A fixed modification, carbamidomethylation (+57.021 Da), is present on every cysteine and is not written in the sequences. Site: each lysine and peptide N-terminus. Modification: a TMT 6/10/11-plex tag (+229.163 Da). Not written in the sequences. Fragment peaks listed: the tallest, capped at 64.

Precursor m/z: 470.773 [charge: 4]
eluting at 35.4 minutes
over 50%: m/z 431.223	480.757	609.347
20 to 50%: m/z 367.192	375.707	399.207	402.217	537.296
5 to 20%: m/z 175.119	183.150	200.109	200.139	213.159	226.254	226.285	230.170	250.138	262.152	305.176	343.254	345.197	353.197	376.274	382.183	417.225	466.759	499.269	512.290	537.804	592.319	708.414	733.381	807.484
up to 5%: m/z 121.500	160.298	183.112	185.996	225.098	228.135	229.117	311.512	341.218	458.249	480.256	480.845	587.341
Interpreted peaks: 431.223 b6^2+, 480.757 b7^2+, 609.347 y5, 402.217 b2, 537.296 b8^2+, 367.192 b5^2+, 399.207 y3, 512.290 y4, 733.381 b5, 345.197 b1, 175.119 y1, 230.170 cleaved tag, 305.176 y5^2+, 592.319 y5-NH3, 262.152 y2, 499.269 b3, 382.183 y3-NH3, 200.109 y3^2+, 708.414 y6, 213.159 int. VL, 807.484 y7, 200.139 int. QV-CO, 228.135 int. QV, 225.098 int. HS, 341.218 int. QVL
Best candidate: DGPPHQVLVVPLHSR
Confidence in the match: confident, 99%
Modifications: only the fixed ones
Chemical formula: C82[13C]4H139N24[15N]O22
Calculated monoisotopic mass: 1879.0631 Da
Explained intensity: 75%
Cleavages seen: 13 of 14

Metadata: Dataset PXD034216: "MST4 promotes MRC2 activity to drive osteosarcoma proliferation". Sample: Homo sapiens. Sample details: strain: SaOS-2; material: osteosarcoma cells; tmt mix: MST4 overexpression and empty vector control, three replicates each. Enzyme: trypsin. Spectra were recorded on Orbitrap Fusion using HCD fragmentation.